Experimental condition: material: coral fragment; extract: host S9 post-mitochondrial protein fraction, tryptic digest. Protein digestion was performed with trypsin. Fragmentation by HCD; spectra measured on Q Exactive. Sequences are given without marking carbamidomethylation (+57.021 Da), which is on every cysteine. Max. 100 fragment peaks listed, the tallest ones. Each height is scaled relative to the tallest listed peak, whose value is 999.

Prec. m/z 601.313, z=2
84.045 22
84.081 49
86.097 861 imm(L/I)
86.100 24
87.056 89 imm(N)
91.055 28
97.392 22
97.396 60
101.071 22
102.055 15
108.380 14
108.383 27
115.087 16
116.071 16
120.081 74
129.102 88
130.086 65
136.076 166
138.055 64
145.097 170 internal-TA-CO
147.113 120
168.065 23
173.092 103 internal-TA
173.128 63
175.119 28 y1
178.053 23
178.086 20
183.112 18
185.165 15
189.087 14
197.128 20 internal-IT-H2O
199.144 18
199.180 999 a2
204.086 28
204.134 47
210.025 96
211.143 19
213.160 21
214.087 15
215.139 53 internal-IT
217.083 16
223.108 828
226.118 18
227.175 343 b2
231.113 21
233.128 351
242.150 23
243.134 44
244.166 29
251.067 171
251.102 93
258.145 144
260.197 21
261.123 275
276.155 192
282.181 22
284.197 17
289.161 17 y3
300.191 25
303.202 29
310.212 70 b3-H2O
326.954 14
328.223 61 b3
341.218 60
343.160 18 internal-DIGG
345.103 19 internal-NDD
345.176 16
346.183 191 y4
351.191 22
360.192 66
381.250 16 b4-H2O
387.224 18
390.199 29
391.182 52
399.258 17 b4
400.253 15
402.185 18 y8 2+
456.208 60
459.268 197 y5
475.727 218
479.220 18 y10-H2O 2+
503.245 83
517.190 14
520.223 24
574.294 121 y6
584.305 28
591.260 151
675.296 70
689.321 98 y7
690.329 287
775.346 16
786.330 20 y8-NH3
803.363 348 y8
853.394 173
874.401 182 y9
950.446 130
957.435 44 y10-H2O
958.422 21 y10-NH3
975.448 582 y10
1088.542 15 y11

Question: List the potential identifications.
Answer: LITANDDIGGGR
Assignment confidence: confident
Also possible: -

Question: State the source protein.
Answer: Lysosomal dipeptide transporter MFSD1 (PLOB_00021623, A0ABN8RP54), residues 32 to 43; it is shared, with other genes numbering 1.

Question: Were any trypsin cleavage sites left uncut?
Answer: Zero missed sites.